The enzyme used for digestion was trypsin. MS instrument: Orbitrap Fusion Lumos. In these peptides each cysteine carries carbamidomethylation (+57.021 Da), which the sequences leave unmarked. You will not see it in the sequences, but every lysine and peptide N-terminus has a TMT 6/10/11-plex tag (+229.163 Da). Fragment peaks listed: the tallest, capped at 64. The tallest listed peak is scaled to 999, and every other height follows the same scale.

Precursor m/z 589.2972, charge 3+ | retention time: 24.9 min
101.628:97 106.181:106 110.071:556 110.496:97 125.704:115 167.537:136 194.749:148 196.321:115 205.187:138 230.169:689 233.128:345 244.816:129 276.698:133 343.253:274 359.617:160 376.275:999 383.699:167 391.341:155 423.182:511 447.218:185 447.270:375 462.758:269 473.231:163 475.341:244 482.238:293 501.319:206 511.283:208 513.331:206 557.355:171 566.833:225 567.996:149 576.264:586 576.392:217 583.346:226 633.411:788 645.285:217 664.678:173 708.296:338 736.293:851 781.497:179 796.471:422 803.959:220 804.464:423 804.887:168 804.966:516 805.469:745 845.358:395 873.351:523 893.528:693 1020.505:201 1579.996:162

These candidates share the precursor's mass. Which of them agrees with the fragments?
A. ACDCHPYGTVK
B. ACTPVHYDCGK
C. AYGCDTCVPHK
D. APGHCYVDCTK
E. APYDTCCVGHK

ACDCHPYGTVK, listed as A. How many b and y ions does each candidate match? 10 for A, 1 for B, 2 for C, 2 for D and 2 for E.

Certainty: 0.99
Assigned peaks: 110.071: immonium H | 230.169: tag ion | 376.275: y1 | 447.270: y6(2+) | 475.341: y2 | 576.264: b3 | 576.392: y3 | 633.411: y4 | 708.296: a4 | 736.293: b4 | 796.471: y5 | 845.358: a5 | 873.351: b5 | 893.528: y6